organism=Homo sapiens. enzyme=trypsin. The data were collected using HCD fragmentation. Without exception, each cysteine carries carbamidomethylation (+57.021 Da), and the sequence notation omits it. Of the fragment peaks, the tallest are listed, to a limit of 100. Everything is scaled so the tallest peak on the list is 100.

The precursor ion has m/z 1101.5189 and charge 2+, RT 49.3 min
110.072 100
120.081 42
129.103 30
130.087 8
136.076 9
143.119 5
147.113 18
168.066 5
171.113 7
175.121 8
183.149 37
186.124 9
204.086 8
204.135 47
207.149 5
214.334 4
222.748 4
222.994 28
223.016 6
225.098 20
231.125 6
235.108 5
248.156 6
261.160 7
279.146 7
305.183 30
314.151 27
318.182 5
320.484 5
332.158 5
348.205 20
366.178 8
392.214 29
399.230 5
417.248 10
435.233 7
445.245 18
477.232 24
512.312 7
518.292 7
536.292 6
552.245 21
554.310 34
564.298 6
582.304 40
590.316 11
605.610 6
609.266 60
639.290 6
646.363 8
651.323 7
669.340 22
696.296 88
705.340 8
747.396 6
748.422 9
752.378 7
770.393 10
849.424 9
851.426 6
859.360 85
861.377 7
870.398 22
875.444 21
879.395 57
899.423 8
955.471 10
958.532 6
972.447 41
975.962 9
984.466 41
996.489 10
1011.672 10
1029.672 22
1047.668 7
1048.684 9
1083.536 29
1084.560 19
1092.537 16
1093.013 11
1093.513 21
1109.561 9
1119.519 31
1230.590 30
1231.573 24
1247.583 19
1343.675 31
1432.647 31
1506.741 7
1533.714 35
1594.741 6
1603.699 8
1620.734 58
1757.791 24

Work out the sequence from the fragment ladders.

The neutral mass of the precursor (m/z 1101.5189, 2+) is 2201.023 Da.

y series | from C-terminus | start H2O + H+ (19.018):
y1 147.113: +128.095 = K
y2 204.135: +57.022 = G
y3 305.183: +101.048 = T
y4 392.214: +87.031 = S
y5 552.245: +160.031 = C(+57.02)
y6 609.266: +57.021 = G
y7 696.296: +87.030 = S
y8 859.360: +163.064 = Y
y9 972.447: +113.087 = L/I
y10 1119.519: +147.072 = F
y11 1247.583: +128.064 = Q
y13 1432.647: +185.064 = a gap that could be A + N, or G + Q
y14 1533.714: +101.067 = T
y15 1620.734: +87.020 = S
y16 1757.791: +137.057 = H
The gap from the last y ion to the whole peptide (MH+) is 444.24, which corresponds to unidentified residues

The b-ion series, read from the N-terminus, with a start of 1.007 (one proton):
b2 235.108: +234.101 = a gap that could be A + Y, or F + S, or H + P
b3 332.158: +97.050 = P
b4 445.245: +113.087 = L/I
b5 582.304: +137.059 = H
b6 669.340: +87.036 = S
b7 770.393: +101.053 = T
b9 955.471: +185.078 = a gap that could be A + N, or G + Q
b10 1083.536: +128.065 = Q
b11 1230.590: +147.054 = F
b12 1343.675: +113.085 = L/I
b13 1506.741: +163.066 = Y

These steps get as far as [234.101]PLHST[185.078]QFLYSGCSTGK, leaving the gaps open. L is written for L/I.

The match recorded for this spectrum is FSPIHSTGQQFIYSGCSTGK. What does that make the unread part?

234.101: FS, 234.100 by calculation
185.078: GQ, 185.080 by calculation
The peptide's calculated mass is 2201.021 Da.

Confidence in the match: 0.99
Peak assignments: {"immonium H": 110.072, "y7+": 696.296, "y8+": 859.360, "y6+": 609.266, "y15+": 1620.734, "y16++": 879.395, "y2+": 204.135, "immonium F": 120.081, "y9+": 972.447, "y18++": 984.466, "b5+": 582.304, "y14+": 1533.714, "a5+": 554.310, "b12+": 1343.675, "y13+": 1432.647, "y10+": 1119.519, "b11+": 1230.590, "y3+": 305.183, "y1-H2O+": 129.103, "y4+": 392.214, "b10+": 1083.536, "b3-H2O+": 314.151, "y16+": 1757.791, "y16-H2O++": 870.398, "b6+": 669.340, "y5+": 552.245, "precursor-NH3++ 13C": 1093.513, "int. PIH": 348.205, "int. HS": 225.098, "y11+": 1247.583, "y1+": 147.113, "b4+": 445.245, "precursor-NH3++": 1093.013, "b7+": 770.393, "b9+": 955.471, "a4+": 417.248, "y18-NH3++": 975.962, "immonium Y": 136.076, "y2-H2O+": 186.124, "y1-NH3+": 130.087, "y15-NH3+": 1603.699, "int. SPIH": 435.233, "b13+": 1506.741, "b7-H2O+": 752.378, "int. FI": 261.160, "b6-H2O+": 651.323, "b5-H2O+": 564.298, "b3+": 332.158, "b2+": 235.108}